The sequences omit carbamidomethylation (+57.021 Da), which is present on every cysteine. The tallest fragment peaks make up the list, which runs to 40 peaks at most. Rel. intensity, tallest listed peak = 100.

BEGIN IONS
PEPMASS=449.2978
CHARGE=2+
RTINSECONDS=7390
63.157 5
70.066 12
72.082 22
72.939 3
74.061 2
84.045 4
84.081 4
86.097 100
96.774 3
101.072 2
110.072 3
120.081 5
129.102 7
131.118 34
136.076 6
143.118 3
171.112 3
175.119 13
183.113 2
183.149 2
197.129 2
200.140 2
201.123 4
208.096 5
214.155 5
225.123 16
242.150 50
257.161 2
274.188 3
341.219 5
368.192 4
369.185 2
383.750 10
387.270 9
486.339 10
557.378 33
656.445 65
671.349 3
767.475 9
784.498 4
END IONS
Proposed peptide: LQVAVLVR
Match probability: 0.99
Also possible: none
Mods: none
Theoretical neutral mass: 896.5807 Da
Explained intensity: 75%
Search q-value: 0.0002
Residues whose order the peaks leave open: none
Annotated peaks:
ion	m/z
V immonium	72.08
Q-NH3 immonium	84.05
L/I immonium	86.10
Q immonium	101.07
int. VA-CO	143.12
int. VA	171.11
y1	175.12
a2	214.16
b2-NH3	225.12
b2	242.15
y2-NH3	257.16
y2	274.19
b3	341.22
y3	387.27
y4	486.34
y5	557.38
y6	656.45
y7-NH3	767.48
y7	784.50

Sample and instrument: Proteins were digested with trypsin. Instrument and fragmentation method: Q Exactive, HCD.